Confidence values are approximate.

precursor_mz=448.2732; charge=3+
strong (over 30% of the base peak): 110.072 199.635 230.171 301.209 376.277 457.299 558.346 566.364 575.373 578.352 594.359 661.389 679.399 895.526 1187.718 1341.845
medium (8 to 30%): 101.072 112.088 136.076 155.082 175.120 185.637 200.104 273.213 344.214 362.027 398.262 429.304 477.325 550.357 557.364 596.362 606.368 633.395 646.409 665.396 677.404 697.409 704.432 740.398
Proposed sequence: (tmt)-APPTTAQAK(tmt) (0.99)
PTMs: a TMT 6/10/11-plex tag on the N-terminus and a TMT 6/10/11-plex tag on K9; Molecular formula: C54[13C]8H105N13[15N]2O17; Precursor error: -3.3 ppm; Explained intensity: 45%; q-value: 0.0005; Protein match: EF-hand domain-containing protein (H16_B1628, Q0K0R1); Residues: 42-50; Observed mass: 1341.798 Da; Order not shown by the fragments: P3-T4, Q7-A8
Marked peaks: {"301.209": "b1", "376.277": "y1", "230.171": "tag ion", "578.352": "b4-H2O", "679.399": "b5-H2O", "575.373": "y3", "558.346": "y3-NH3", "398.262": "b2", "557.364": "y3-H2O", "596.362": "b4", "101.072": "Imm-Q", "429.304": "y2-H2O", "273.213": "a1", "697.409": "b5", "646.409": "y4"}

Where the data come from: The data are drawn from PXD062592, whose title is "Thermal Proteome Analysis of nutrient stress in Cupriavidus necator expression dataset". Derived from Cupriavidus necator H16. Sample conditions: strain: H16; material: cells. The proteins were cleaved with trypsin. Acquisition was done on Q Exactive. The peak lists were processed by MaxQuant, which moves fragments of known charge to their 1+ m/z.